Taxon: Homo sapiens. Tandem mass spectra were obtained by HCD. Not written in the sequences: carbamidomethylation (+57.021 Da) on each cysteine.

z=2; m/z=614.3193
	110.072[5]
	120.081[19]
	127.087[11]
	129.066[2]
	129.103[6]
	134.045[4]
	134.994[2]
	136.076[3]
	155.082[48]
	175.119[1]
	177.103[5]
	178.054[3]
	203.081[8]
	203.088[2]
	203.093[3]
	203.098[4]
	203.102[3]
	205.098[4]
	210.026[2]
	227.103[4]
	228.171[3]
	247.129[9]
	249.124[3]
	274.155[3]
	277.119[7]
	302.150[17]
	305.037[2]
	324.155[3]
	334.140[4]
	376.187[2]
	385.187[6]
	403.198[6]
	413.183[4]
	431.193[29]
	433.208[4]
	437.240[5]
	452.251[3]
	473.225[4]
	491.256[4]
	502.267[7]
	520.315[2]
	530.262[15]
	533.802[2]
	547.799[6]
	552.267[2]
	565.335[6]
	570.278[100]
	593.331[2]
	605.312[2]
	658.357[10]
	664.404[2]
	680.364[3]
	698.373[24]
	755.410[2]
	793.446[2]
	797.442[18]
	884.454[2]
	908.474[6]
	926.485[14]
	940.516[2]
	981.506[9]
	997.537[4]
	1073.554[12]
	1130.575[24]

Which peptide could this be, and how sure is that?
PGFEVKPPELD (prob. 0.99)

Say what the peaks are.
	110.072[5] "unknown"
	120.081[19] "Imm-F"
	127.087[11] "a2"
	129.066[2] "unknown"
	129.103[6] "unknown"
	134.045[4] "y1"
	134.994[2] "unknown"
	136.076[3] "unknown"
	155.082[48] "b2"
	175.119[1] "unknown"
	177.103[5] "int. GF-CO"
	178.054[3] "unknown"
	203.081[8] "unknown"
	203.088[2] "unknown"
	203.093[3] "unknown"
	203.098[4] "unknown"
	203.102[3] "unknown"
	205.098[4] "int. GF"
	210.026[2] "unknown"
	227.103[4] "int. PE"
	228.171[3] "int. VK"
	247.129[9] "y2"
	249.124[3] "int. FE-CO"
	274.155[3] "a3"
	277.119[7] "int. FE"
	302.150[17] "b3"
	305.037[2] "unknown"
	324.155[3] "int. PPE"
	334.140[4] "int. GFE"
	376.187[2] "int. FEV"
	385.187[6] "unknown"
	403.198[6] "a4"
	413.183[4] "b4-H2O"
	431.193[29] "b4"
	433.208[4] "int. GFEV"
	437.240[5] "int. PPEL"
	452.251[3] "int. KPPE"
	473.225[4] "y4"
	491.256[4] "b9++"
	502.267[7] "a5"
	520.315[2] "unknown"
	530.262[15] "b5"
	533.802[2] "unknown"
	547.799[6] "b10++"
	552.267[2] "y5-H2O"
	565.335[6] "unknown"
	570.278[100] "y5"
	593.331[2] "unknown"
	605.312[2] "precursor-H2O++"
	658.357[10] "b6"
	664.404[2] "unknown"
	680.364[3] "y6-H2O"
	698.373[24] "y6"
	755.410[2] "b7"
	793.446[2] "unknown"
	797.442[18] "y7"
	884.454[2] "unknown"
	908.474[6] "y8-H2O"
	926.485[14] "y8"
	940.516[2] "unknown"
	981.506[9] "b9"
	997.537[4] "unknown"
	1073.554[12] "y9"
	1130.575[24] "y10"

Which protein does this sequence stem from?
Arginine-glutamic acid dipeptide repeats protein (RERE, Q9P2R6), residues 1325 to 1335.